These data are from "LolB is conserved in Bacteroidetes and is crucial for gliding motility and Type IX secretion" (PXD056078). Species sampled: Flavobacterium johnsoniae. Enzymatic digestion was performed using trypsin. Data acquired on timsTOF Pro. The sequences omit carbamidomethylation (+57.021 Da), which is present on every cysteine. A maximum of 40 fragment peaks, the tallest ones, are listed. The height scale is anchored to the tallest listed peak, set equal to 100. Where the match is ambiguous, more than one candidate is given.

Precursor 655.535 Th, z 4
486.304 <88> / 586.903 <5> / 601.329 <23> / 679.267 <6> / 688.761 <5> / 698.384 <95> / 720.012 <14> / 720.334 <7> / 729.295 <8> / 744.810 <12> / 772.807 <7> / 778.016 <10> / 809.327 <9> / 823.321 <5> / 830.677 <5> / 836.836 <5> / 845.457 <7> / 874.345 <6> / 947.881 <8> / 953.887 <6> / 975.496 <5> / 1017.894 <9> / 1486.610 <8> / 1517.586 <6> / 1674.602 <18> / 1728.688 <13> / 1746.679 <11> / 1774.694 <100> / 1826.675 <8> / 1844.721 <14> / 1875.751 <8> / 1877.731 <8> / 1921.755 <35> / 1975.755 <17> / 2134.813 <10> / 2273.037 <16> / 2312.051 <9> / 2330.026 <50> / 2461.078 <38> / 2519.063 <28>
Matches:
1. TGMGDGQHANNPWLQEFPDPITR plus a calcium ion in place of two protons (+37.947 Da), site not determined [about even]
Fragment annotation: 486.30 (y4); 601.33 (y5); 698.38 (y6); 823.32 (b15++); 845.46 (y7); 1517.59 (b14); 1774.69 (b16); 1921.76 (b17); 2273.04 (y19); 2312.05 (y20-H2O); 2330.03 (y20); 2461.08 (y21)